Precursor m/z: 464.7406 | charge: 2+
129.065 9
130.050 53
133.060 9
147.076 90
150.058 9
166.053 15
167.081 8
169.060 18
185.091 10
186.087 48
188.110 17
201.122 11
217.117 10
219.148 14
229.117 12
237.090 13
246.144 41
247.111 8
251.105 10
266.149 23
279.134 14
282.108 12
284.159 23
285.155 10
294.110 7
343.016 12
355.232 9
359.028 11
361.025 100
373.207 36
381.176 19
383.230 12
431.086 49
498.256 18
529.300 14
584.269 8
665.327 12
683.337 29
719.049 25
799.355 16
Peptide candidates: {"GQVDPSVVQ": 0.99}
Modifications: none; Molecular formula: C39H65N11O15; Theoretical neutral mass: 927.4662 Da; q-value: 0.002; Precursor neutral mass: 927.467 Da; Cleavage: one end was not made by the enzyme; Residues the ladder does not order: G1-Q2, P5-S6
Ion assignments:
147.076	y1 +Q
246.144	y2 +V
529.300	y5 +PSV
186.087	b2 +GQ
285.155	b3 +V
584.269	b6 +DPS
683.337	b7 +V
129.065	y1-18
130.050	y1-17
229.117	y2-17
169.060	b2-17
665.327	b7-18
266.149	internal-PSV-18
284.159	internal-PSV
383.230	internal-PSVV

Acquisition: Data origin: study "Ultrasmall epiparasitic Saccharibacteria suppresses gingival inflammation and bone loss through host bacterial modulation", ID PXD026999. Sample: Schaalia odontolytica. Sample details: material: cell wall; medium: brain heart infusion (BHI) broth; time: 24 h growth; extract: mutanolysin-released cell wall proteins. Proteins were proteolysed with trypsin. Data were collected on Orbitrap Fusion.